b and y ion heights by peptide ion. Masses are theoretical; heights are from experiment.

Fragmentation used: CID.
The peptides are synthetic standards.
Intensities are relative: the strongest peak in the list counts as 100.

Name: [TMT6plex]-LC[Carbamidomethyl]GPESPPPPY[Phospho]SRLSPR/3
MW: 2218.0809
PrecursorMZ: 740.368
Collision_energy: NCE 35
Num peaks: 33
272.172 5 y2
314.698 1 y5^2
343.254 7 b1
358.214 1 y6^2
359.204 7 y3
472.288 13 y4
503.285 10 b2
528.255 5 y8^2
560.306 26 b3
576.782 44 y9^2
625.308 50 y10^2
628.389 2 y5
657.359 3 b4
673.834 100 y11^2
715.421 6 y6
717.350 18 y12^2
781.872 2 y13^2
786.402 28 b5
830.398 2 y14^2
858.909 3 y15^2
873.434 97 b6
874.407 40 b13^2
930.949 9 b14^2
938.924 3 y16^2
958.451 3 y7
970.487 4 b7
974.466 4 b15^2
1022.992 15 b16^2
1055.503 20 y8
1067.539 1 b8
1152.556 35 y9
1249.609 30 y10
1346.662 3 y11

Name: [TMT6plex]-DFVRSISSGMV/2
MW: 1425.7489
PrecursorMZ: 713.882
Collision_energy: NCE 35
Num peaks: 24
249.127 2 y2
345.197 27 b1
417.737 9 b5^2
474.279 10 b6^2
480.212 4 y5
492.266 17 b2
517.795 13 b7^2
541.787 11 y10^2
561.311 11 b8^2
589.822 75 b9^2
591.334 16 b3
593.296 2 y6
655.342 100 b10^2
680.328 5 y7
747.435 7 b4
834.467 3 b5
836.429 10 y8
935.498 10 y9
947.551 5 b6
1034.583 3 b7
1082.566 40 y10
1121.615 2 b8
1178.637 14 b9
1309.677 3 b10

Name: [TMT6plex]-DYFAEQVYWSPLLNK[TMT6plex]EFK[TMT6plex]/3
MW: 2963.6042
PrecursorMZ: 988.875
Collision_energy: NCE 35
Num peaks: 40
326.697 1 y3^2
345.197 21 b1
376.276 33 y1
505.326 12 y4^2
508.260 21 b2
523.344 29 y2
562.347 19 y5^2
618.889 25 y6^2
652.387 21 y3
655.329 47 b3
675.431 4 y7^2
723.958 64 y8^2
726.366 56 b4
767.474 93 y9^2
855.409 72 b5
860.514 81 y10^2
942.045 100 y11^2
991.579 3 y12^2
1009.645 11 y4
1055.609 28 y13^2
1082.536 81 b7
1120.130 19 y14^2
1123.688 43 y5
1155.649 39 y15^2
1157.120 19 b15^2
1221.641 28 b16^2
1229.183 14 y16^2
1236.772 14 y6
1245.599 57 b8
1295.175 18 b17^2
1310.714 33 y17^2
1349.856 12 y7
1431.678 22 b9
1446.908 61 y8
1518.710 21 b10
1533.940 32 y9
1720.020 11 y10
1728.847 4 b12
1883.083 7 y11
1955.974 3 b14

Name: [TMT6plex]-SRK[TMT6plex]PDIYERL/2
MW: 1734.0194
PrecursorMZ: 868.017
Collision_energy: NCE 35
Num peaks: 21
288.203 4 y2
317.202 1 b1
473.303 4 b2
521.824 9 b5^2
578.366 2 b6^2
580.309 16 y4
631.869 3 y8^2
659.898 12 b7^2
693.393 100 y5
709.919 12 y9^2
724.419 14 b8^2
802.470 86 b9^2
808.420 7 y6
830.561 11 b3
905.473 6 y7
927.614 1 b4
1042.641 92 b5
1155.725 2 b6
1262.731 4 y8
1318.788 3 b7
1447.831 16 b8

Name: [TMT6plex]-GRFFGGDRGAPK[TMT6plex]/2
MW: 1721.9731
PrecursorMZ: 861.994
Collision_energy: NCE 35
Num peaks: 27
287.192 1 b1
376.276 6 y1
443.293 5 b2
473.328 24 y2
483.753 2 b7^2
544.366 5 y3
561.804 2 b8^2
567.317 1 y9^2
590.361 2 b3
601.387 20 y4
625.833 2 b10^2
674.360 9 b11^2
718.902 5 y11^2
737.430 2 b4
757.488 100 y5
794.451 5 b5
851.473 3 b6
872.515 2 y6
929.537 1 y7
966.500 99 b7
986.558 4 y8
1122.601 6 b8
1133.626 6 y9
1179.622 2 b9
1250.659 6 b10
1280.695 9 y10
1347.712 2 b11

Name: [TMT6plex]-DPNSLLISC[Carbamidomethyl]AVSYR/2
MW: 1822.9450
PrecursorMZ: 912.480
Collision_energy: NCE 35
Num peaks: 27
338.182 1 y2
345.197 39 b1
425.214 5 y3
442.250 2 b2
556.293 4 b3
591.321 5 y10^2
595.320 5 y5
634.837 2 y11^2
643.325 12 b4
740.385 6 y13^2
755.350 10 y6
756.409 16 b5
842.383 31 y7
869.493 46 b6
955.467 21 y8
982.577 20 b7
1068.551 22 y9
1069.609 10 b8
1181.635 15 y10
1229.640 4 b9
1268.667 8 y11
1300.677 6 b10
1382.710 3 y12
1399.745 13 b11
1479.762 100 y13
1486.777 6 b12
1649.841 5 b13

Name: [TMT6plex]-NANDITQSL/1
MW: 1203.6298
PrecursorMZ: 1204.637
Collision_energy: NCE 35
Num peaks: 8
344.213 2 b1
415.250 5 b2
529.293 10 b3
644.320 100 b4
757.404 47 b5
858.452 30 b6
986.510 54 b7
1073.542 37 b8

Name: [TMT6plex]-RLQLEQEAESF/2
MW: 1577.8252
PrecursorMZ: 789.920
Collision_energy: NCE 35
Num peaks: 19
253.118 5 y2
386.271 6 b1
435.274 17 b5^2
499.355 25 b2
563.825 46 b7^2
582.241 2 y5
599.343 35 b8^2
627.414 11 b3
663.864 84 b9^2
707.380 100 b10^2
710.299 4 y6
740.498 13 b4
869.541 25 b5
952.426 1 y8
997.599 11 b6
1126.642 13 b7
1197.679 11 b8
1326.721 12 b9
1413.754 1 b10

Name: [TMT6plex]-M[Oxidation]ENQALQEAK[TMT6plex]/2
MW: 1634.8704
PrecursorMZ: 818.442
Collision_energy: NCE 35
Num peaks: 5
376.276 50 y1
447.313 100 y2
576.355 50 y3
704.414 50 y4
1189.572 50 b8

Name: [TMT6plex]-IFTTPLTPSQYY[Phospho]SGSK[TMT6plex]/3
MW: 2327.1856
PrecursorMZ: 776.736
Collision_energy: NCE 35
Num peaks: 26
343.254 3 b1
376.276 18 y1
463.308 8 y2
490.323 3 b2
507.231 11 y6^2
520.329 12 y3
571.260 7 y7^2
591.370 1 b3
607.361 25 y4
614.776 3 y8^2
663.302 100 y9^2
692.418 20 b4
713.826 27 y10^2
789.471 1 b5
818.895 15 y12^2
850.391 19 y5
869.419 3 y13^2
902.555 25 b6
993.477 2 y15^2
1003.603 85 b7
1013.454 15 y6
1100.655 1 b8
1187.687 4 b9
1228.545 7 y8
1315.746 5 b10
1325.598 6 y9

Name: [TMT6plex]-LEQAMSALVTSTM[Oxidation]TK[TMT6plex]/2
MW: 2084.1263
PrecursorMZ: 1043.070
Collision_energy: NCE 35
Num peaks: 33
343.254 10 b1
376.276 21 y1
472.297 32 b2
477.323 16 y2
600.355 42 b3
624.359 7 y3
642.358 2 y10^2
671.393 58 b4
707.878 1 y11^2
725.406 11 y4
743.396 1 y12^2
802.433 58 b5
807.426 1 y13^2
812.439 24 y5
871.947 13 y14^2
889.465 47 b6
913.486 67 y6
960.502 63 b7
1012.555 94 y7
1073.586 92 b8
1125.639 26 y8
1172.655 100 b9
1196.676 17 y9
1273.702 32 b10
1283.708 30 y10
1360.734 4 b11
1414.748 20 y11
1461.782 1 b12
1485.785 14 y12
1608.818 4 b13
1613.844 12 y13
1709.865 6 b14
1742.887 8 y14

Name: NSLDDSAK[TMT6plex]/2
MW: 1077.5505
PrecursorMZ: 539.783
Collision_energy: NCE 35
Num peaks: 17
202.082 12 b2
315.166 41 b3
325.190 1 y4^2
376.276 100 y1
382.703 6 y5^2
430.193 42 b4
439.245 42 y6^2
447.313 88 y2
482.761 26 y7^2
534.345 47 y3
545.220 1 b5
632.252 27 b6
649.372 46 y4
703.289 46 b7
764.399 98 y5
877.483 28 y6
964.515 2 y7